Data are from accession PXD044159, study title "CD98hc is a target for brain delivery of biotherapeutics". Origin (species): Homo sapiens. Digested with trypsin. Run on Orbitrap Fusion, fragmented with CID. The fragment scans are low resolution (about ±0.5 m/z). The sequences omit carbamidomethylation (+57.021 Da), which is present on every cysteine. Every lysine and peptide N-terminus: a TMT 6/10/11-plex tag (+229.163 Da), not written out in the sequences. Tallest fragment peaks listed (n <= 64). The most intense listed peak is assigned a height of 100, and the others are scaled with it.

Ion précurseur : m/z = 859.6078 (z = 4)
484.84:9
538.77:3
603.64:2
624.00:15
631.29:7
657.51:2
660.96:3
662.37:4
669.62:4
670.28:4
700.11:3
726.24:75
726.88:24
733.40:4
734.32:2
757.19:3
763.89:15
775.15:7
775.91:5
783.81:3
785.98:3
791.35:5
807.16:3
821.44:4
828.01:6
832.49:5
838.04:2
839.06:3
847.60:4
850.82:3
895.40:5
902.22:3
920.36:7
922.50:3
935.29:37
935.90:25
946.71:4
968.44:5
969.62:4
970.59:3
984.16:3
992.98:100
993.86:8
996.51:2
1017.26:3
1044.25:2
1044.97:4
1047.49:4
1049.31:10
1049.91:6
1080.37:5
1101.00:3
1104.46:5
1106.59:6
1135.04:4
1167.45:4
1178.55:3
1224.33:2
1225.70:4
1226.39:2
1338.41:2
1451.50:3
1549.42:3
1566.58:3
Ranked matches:
1. CQLCECSGNIDPMDPDACDPHTGQCLR, probability 99%
Molecular formula: C132[13C]4H216N41[15N]O50S6 | Theoretical neutral mass: 3434.4079 Da | Explained intensity: 62% | Cleavages seen: 12 of 26 | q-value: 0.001 | Protein: Laminin subunit beta-2 (LAMB2, P55268) | Location: 983-1009 | Order not shown by the fragments: C1-L3, P12-M13, P15-D19, P20-R27
Fragment matches: 484.84 [y8^2] | 624.00 [y16^3] | 631.29 [b3] | 726.24 [b10^2] | 763.89 [y13^2] | 791.35 [b4] | 821.44 [y14^2] | 920.36 [b5] | 935.29 [y16^2] | 968.44 [y8] | 969.62 [y8 M+1] | 992.98 [y17^2] | 1049.31 [y18^2] | 1080.37 [b6] | 1106.59 [y19^2] | 1135.04 [y20^2] | 1167.45 [b7] | 1178.55 [y21^2] | 1338.41 [b9] | 1451.50 [b10] | 1566.58 [b11]